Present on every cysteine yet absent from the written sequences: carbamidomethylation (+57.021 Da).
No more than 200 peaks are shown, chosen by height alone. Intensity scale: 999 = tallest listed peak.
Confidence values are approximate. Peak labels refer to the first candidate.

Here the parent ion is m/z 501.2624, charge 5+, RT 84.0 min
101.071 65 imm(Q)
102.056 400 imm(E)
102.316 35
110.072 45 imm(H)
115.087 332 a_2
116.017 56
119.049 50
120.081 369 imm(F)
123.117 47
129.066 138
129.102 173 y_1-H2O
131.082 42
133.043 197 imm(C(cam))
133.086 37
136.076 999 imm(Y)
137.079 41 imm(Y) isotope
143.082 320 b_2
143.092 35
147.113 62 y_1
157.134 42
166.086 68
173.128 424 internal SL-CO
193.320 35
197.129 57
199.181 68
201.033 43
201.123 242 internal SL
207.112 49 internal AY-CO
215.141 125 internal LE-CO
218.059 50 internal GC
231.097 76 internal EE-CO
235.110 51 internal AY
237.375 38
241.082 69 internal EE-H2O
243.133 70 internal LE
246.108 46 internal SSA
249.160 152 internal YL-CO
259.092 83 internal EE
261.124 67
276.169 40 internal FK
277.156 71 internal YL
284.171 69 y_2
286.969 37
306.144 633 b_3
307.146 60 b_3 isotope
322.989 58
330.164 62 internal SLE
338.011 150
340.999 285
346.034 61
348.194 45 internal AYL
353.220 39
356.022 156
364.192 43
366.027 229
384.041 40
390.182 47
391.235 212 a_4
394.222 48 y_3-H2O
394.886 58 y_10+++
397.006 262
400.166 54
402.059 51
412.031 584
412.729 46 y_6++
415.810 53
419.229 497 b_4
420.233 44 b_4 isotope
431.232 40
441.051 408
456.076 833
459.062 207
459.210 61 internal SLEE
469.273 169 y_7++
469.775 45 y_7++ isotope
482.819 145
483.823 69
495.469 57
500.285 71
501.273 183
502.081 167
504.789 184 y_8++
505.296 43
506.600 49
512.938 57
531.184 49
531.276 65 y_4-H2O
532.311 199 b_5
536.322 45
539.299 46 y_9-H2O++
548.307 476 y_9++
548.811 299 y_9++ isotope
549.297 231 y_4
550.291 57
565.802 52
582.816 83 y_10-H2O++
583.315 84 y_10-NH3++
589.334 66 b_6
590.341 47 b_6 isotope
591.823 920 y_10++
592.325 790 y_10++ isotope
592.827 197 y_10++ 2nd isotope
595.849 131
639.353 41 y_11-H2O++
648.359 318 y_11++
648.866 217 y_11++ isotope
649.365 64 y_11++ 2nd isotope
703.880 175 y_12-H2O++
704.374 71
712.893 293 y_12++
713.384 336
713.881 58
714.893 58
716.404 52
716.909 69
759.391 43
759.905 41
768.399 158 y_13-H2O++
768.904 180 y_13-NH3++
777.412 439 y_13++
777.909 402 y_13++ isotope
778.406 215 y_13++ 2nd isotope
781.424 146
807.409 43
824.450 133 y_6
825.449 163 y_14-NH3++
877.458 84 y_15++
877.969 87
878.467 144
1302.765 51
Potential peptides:
1. AAYLLGCSLEELSSAIFKHQHK: 99%
Modifications: only the fixed ones; Calculated mass: 2501.2737 Da; Explained intensity: 66%; Bond coverage: 17 of 21; From protein: Unconventional myosin-XVIIIa (MYO18A, Q92614); Location: 698-719; Taxon: Homo sapiens; Neutral mass: 2501.276 Da; Order taken from the database: S8-L9, F17-K18, H19-Q20

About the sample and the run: Material from Homo sapiens was analysed. Experimental condition: strain: Jurkat; extract: K-GG peptide immunoprecipitation; method: SILAC triple labelling (light/medium/heavy), basic reversed-phase fractionation; fraction: basic reversed-phase fraction 5. Digested with trypsin. Fragment ions were generated by HCD.